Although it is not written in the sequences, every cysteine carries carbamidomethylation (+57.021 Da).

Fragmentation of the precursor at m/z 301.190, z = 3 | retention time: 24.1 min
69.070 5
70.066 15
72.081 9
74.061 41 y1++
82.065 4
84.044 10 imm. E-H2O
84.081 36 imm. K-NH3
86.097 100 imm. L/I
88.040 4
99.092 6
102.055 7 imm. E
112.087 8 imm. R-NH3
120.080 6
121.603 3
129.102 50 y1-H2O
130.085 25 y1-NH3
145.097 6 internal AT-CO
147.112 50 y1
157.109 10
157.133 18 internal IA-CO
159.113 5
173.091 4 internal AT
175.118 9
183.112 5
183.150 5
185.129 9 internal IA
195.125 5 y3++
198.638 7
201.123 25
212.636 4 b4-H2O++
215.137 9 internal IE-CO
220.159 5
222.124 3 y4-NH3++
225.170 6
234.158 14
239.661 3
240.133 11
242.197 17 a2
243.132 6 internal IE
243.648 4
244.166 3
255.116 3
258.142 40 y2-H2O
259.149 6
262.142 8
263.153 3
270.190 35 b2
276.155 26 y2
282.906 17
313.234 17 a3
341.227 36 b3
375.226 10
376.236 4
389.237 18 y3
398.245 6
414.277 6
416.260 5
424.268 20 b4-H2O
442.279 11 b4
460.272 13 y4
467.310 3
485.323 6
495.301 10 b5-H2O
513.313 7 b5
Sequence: RIATAIEK (prob. 90%)
Modified residues: none; Elemental formula: C39H72N12O12; Matched intensity: 73%; Backbone bonds with an ion: 6 of 7; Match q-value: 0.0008; Neutral mass: 900.548 Da; Stretches of unproven order: R1-I2

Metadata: The sample originates from Saccharomyces cerevisiae. Sample conditions: strain: S288c (ATCC 204508); material: tryptic digest of whole cells with spiked-in protein digests; spike-in mixture: sample 1. Proteins were proteolysed with trypsin. Mass spectrometer: Q Exactive. Fragmentation method: HCD.